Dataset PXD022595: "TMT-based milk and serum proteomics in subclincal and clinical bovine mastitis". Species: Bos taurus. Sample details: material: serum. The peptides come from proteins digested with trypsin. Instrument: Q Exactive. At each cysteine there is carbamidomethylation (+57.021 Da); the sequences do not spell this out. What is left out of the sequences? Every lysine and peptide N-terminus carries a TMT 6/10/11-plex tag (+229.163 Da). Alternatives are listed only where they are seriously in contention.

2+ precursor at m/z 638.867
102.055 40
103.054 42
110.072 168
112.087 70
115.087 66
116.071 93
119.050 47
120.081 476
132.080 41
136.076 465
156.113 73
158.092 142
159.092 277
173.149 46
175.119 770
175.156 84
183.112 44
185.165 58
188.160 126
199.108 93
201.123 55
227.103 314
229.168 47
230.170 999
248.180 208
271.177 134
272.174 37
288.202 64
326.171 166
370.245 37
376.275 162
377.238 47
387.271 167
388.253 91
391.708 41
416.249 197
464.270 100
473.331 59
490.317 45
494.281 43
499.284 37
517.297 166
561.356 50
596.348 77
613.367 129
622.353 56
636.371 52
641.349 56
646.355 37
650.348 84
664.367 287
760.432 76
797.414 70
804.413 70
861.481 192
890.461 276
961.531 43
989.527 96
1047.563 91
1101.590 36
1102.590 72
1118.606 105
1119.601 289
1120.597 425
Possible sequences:
  WTFPEVLR	firm
Backbone bonds with an ion: 6 of 7
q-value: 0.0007
Precursor neutral mass: 1275.719 Da
Specificity: one end was not made by the enzyme
Annotation: {"102.06": "immonium E", "112.09": "immonium R-NH3", "120.08": "immonium F", "158.09": "y1-NH3", "159.09": "immonium W", "175.12": "y1", "199.11": "internal PE-CO", "227.10": "internal PE", "230.17": "tag ion", "271.18": "y2-NH3", "288.20": "y2", "326.17": "internal PEV", "370.25": "y3-NH3", "387.27": "y3", "388.25": "a1", "416.25": "b1", "499.28": "b2-H2O", "517.30": "b2", "613.37": "y5", "636.37": "a3", "646.36": "b3-H2O", "664.37": "b3", "760.43": "y6", "861.48": "y7", "890.46": "b5", "961.53": "a6", "989.53": "b6"}